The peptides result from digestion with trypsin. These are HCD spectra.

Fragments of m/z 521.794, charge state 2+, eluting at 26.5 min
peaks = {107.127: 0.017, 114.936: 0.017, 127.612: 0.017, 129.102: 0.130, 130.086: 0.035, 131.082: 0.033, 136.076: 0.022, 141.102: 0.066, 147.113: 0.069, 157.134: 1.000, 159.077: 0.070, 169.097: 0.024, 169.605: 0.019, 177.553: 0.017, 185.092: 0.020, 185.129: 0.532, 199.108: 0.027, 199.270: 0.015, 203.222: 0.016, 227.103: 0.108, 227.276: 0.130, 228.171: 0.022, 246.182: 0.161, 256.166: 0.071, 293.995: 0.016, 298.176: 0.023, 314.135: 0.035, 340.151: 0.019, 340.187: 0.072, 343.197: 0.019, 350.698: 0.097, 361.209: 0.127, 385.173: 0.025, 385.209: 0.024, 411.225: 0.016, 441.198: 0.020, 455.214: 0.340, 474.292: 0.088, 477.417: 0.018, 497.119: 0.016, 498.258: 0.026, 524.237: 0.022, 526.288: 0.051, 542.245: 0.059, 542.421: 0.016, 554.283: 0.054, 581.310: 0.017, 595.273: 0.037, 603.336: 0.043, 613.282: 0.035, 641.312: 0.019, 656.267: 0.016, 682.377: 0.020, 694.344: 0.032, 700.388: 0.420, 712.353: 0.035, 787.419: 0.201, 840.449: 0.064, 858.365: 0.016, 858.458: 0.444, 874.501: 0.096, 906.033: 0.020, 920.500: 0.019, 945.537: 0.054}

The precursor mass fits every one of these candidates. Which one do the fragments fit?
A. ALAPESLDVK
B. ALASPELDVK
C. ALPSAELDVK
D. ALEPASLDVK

Result: B, ALASPELDVK. A count of matched b and y ions gives 9 for A, 13 for B, 8 for C and 8 for D.

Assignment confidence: near certain, 99%
Interpreted peaks: 129.10 -> y1-H2O+; 130.09 -> y1-NH3+; 131.08 -> internal AS-CO; 147.11 -> y1+; 157.13 -> a2+; 159.08 -> internal AS; 185.09 -> internal SP; 185.13 -> b2+; 199.11 -> internal PE-CO; 227.10 -> internal PE; 228.17 -> a3+; 246.18 -> y2+; 256.17 -> b3+; 314.14 -> internal SPE; 340.19 -> internal PEL; 343.20 -> b4+; 350.70 -> y6++; 361.21 -> y3+; 385.17 -> internal ASPE; 385.21 -> y7-H2O++; 455.21 -> internal PELD; 474.29 -> y4+; 554.28 -> internal PELDV; 603.34 -> y5+; 682.38 -> b7+; 700.39 -> y6+; 787.42 -> y7+; 840.45 -> y8-H2O+; 858.46 -> y8+